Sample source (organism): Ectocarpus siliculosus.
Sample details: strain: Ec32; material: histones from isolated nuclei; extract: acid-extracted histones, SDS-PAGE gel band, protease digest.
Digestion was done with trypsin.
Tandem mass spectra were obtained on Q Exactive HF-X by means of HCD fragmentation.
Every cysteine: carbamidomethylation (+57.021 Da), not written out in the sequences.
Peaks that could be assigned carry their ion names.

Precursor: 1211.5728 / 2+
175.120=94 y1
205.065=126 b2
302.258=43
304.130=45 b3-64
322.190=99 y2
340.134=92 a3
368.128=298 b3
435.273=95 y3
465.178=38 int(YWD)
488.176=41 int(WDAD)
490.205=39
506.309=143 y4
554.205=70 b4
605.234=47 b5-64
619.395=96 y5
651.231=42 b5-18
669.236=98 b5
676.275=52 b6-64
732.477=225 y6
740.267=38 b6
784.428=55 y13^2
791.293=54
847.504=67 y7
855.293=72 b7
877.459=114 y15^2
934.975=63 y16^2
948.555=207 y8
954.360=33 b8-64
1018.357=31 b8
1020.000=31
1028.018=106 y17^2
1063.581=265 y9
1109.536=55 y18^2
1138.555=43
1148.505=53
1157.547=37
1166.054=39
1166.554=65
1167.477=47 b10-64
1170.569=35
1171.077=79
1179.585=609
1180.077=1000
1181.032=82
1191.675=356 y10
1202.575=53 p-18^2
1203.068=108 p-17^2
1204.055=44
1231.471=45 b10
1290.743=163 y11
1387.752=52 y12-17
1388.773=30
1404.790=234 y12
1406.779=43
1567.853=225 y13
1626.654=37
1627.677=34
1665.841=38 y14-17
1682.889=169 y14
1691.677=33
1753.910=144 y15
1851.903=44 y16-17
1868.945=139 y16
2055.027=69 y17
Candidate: M[Oxidation]GYWDADYNVKDTDILALFR
How sure: very strong
Modifications: oxidation on M1
Molecular formula: C110H160N26O34S
Calculated mass: 2421.1311 Da
From protein: Ribulose bisphosphate carboxylase large chain (rbcL, D1J7D6)
Location: 26-45
Observed mass: 2421.131 Da
Residues the ladder does not order: M1-G2